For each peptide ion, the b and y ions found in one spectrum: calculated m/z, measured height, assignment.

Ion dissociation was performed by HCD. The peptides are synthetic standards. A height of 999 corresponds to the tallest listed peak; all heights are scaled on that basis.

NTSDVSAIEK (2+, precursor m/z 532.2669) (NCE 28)
```
147.113,70 = y1+
216.098,440 = b2+
276.155,120 = y2+
303.130,20 = b3+
389.239,80 = y3+
418.157,40 = b4+
424.722,10 = y8++
460.277,80 = y4+
475.245,50 = y9++
547.309,350 = y5+
646.377,220 = y6+
761.404,390 = y7+
848.436,999 = y8+
949.484,60 = y9+
```

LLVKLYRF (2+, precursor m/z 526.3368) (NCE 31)
```
166.086,130 = y1+
227.175,639 = b2+
322.187,30 = y2+
326.244,60 = b3+
363.719,240 = y5++
413.253,280 = y6++
443.797,50 = b7++
469.795,250 = y7++
485.251,220 = y3+
567.423,30 = b5+
598.335,719 = y4+
726.430,949 = y5+
825.498,999 = y6+
938.582,100 = y7+
```

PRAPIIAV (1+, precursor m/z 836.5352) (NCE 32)
```
254.161,999 = b2+
302.207,80 = y3+
325.198,619 = b3+
512.344,270 = y5+
535.335,110 = b5+
583.381,110 = y6+
648.419,180 = b6+
719.456,400 = b7+
739.482,140 = y7+
```

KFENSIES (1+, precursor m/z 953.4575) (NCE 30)
```
276.171,250 = b2+
405.213,549 = b3+
519.256,300 = b4+
606.288,509 = b5+
719.372,999 = b6+
848.415,839 = b7+
```

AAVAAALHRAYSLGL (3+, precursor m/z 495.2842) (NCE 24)
```
132.102,250 = y1+
143.081,350 = b2+
189.123,340 = y2+
242.150,140 = b3+
302.207,30 = y3+
313.187,60 = b4+
384.224,20 = b5+
389.239,30 = y4+
431.256,20 = b9++
455.261,20 = b6+
458.754,20 = y8++
466.775,30 = b10++
515.296,20 = y9++
548.307,70 = b11++
550.814,40 = y10++
552.303,10 = y5+
586.333,180 = y11++
591.823,210 = b12++
621.851,689 = y12++
648.365,150 = b13++
671.385,999 = y13++
676.875,509 = b14++
706.904,190 = y14++
779.441,20 = y7+
916.500,40 = y8+
1029.584,20 = y9+
```